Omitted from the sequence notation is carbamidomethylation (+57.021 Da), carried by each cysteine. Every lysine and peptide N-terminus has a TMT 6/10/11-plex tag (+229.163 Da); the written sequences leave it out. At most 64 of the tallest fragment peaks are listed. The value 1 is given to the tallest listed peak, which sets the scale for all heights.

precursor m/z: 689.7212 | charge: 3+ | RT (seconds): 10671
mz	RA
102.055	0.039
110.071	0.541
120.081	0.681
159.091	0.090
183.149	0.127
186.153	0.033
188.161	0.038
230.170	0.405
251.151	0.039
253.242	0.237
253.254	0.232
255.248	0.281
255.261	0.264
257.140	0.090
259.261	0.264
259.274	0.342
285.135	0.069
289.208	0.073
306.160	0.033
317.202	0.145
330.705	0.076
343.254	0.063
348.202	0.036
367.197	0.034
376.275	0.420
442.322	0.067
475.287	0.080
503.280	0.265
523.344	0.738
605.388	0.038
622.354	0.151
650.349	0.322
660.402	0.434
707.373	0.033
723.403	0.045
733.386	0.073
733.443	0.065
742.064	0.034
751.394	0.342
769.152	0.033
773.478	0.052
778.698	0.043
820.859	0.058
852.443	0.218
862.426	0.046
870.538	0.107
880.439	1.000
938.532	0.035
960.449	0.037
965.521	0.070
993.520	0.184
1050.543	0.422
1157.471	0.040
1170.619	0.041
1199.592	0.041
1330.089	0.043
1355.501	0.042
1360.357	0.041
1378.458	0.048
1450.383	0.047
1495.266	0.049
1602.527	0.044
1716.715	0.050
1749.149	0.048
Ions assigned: y1 (376.275), y2 (523.344), y3 (660.402), y3²⁺ (330.705), y4 (773.478), y5 (870.538), b1 (317.202), b2 (503.280), b3 (650.349), b4 (751.394), b5 (880.439), b6 (993.520), b7 (1050.543), b4-H2O (733.386), b5-H2O (862.426), a1 (289.208), a2 (475.287), a3 (622.354), a4 (723.403), a5 (852.443), a6 (965.521), int(IH) (251.151), int(HF-CO) (257.140), int(HF) (285.135), int(PIH) (348.202), Imm-E (102.055), Imm-H (110.071), Imm-F (120.081), Imm-W (159.091), tag ion (230.170)
Likeliest peptide: SWFTEIGFPIHFK, near certain, 99%
Mods: only the fixed ones; Precursor mass error: +1.1 ppm; Backbone bonds with an ion: 12 of 12; Protein match: Vitellogenin (MGAL_10B083961, A0A8B6F3S5); Residues: 912-924; Species: Mytilus galloprovincialis; Observed mass: 2066.142 Da; Cleavage: one end was not made by the enzyme; Order not fixed by the main ion series: none

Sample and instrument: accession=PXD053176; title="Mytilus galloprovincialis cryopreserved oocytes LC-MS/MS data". Sample origin: Mytilus galloprovincialis. Conditions of this sample: material: oocytes; multiplexed conditions: seawater control, DMSO 1.5 M, ethylene glycol 1.5 M, each cryoprotectant with flash freezing or monitored slow freezing; fraction: 8. Proteins were digested with trypsin. What were the spectra measured on? LTQ Orbitrap Elite.